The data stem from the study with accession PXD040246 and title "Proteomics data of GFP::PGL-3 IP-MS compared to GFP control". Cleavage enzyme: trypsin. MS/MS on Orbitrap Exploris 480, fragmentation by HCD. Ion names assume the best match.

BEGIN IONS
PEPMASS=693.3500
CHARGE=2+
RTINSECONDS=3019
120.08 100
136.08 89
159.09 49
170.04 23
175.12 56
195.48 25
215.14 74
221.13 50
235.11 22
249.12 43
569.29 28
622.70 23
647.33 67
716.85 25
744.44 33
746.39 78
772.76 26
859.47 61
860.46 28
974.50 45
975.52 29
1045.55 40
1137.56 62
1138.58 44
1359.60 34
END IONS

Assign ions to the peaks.
175.12 is y1 +R; 647.33 is y5; 746.39 is y6 +V; 859.47 is y7 +L; 974.50 is y8 +D; 1137.56 is y9 +Y; 569.29 is y9++; 249.12 is b2 +FT; 221.13 is a2; 120.08 is Imm-F; 136.08 is Imm-Y

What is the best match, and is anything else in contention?
FTYDLVNNMIR - 99%